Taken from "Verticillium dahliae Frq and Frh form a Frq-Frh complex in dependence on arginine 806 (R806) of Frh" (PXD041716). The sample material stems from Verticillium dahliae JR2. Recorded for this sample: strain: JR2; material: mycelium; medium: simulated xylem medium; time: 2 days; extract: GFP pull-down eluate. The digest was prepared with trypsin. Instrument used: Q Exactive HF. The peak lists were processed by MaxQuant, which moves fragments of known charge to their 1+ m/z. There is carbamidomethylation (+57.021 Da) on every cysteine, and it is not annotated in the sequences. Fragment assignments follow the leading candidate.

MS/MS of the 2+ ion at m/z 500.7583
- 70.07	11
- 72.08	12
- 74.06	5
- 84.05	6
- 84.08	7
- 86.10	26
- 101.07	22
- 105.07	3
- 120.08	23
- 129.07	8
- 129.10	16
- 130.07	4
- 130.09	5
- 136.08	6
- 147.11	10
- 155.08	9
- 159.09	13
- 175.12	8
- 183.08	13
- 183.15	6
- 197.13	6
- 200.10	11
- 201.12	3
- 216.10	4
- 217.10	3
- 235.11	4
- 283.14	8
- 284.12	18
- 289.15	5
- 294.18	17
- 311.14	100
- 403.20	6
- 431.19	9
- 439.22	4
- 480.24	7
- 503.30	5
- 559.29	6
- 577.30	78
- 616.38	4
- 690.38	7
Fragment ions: 147.11 [y1], 294.18 [y2], 480.24 [y4], 577.30 [y5], 289.15 [y5^2+], 690.38 [y6], 183.08 [b2], 311.14 [b3], 129.10 [y1-H2O], 130.09 [y1-NH3], 559.29 [y5-H2O], 84.05 [a1], 155.08 [a2], 283.14 [a3], 200.10 [AQ internal], 284.12 [PGE internal], 431.19 [PGEF internal], 70.07 [imm(P)], 84.08 [imm(K-NH3)], 86.10 [imm(L/I)], 101.07 [imm(Q)], 120.08 [imm(F)]
First choice: (pyro)-QAQLPGEFK (confidence 99%)
Chemical formula: C46H69N11O14
Monoisotopic mass: 999.5025 Da
Precursor error: -0.5 ppm
Bond coverage: 6 of 8
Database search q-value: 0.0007
Species: Verticillium dahliae